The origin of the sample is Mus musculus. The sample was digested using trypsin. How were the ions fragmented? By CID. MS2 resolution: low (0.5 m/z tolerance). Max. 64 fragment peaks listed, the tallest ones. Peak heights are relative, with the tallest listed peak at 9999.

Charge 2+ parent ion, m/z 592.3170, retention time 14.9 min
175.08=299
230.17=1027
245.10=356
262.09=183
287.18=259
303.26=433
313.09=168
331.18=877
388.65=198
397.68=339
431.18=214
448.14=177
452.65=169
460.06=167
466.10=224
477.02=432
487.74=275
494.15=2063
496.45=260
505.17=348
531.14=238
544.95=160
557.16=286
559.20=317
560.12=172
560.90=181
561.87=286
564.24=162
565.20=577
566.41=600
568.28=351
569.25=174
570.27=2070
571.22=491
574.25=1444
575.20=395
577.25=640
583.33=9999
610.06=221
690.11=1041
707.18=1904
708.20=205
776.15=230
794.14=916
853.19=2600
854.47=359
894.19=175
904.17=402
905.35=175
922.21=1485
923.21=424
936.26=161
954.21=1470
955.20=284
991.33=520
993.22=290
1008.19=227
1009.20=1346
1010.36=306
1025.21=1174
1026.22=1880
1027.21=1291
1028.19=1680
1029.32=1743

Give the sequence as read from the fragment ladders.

Taking the precursor at m/z 592.3170 with its charge of 2+, we get a neutral mass of 1182.619 Da.

Reading from the C-terminal end, the y series starts at water plus a proton (19.018):
y1 175.08: +156.06 = R
y(n) 477.02: +301.94 = unidentified residues
y(n) 690.11: +213.09 = a gap that may be G + R, or N + V (this step gives no order)
y(n) 853.19: +163.08 = Y
Delta mass, final y ion to intact peptide (MH+): 330.44 = T with the terminal +229.16

b series, N-terminal end first, starting from the mass of a proton (1.007):
b1 331.18: +330.17 = T with the terminal +229.16
b2 494.15: +162.97 = Y
b4 707.18: +213.03 = a gap that may be G + R, or N + V (this step gives no order)
b5 794.14: +86.96 = S
b6 922.21: +128.07 = Q
b7 1009.20: +86.99 = S
Subtracting water and the last b ion from MH+: 156.42 = R

So far the sequence reads [TMT6plex]-TY(213.03 Da)SQSR, with masses in place of the unread parts.

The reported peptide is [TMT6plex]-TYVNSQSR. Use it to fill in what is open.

213.03 Da is VN, whose residues add up to 213.111.
Whole peptide: calculated 1182.620 Da, measured 1182.619.

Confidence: probable, 95%
Matched peaks:
583.33 p-18(2+)
853.19 y_7
494.15 b_2
707.18 b_4
922.21 b_6
1009.20 b_7
690.11 y_6
230.17 y_4-18(2+)
794.14 b_5
331.18 b_1
565.20 a_3
991.33 b_7-18
477.02 y_4
923.21 b_6+i
904.17 b_6-18
1010.36 b_7+i
175.08 y_1
776.15 b_5-18
466.10 a_2
708.20 b_4+i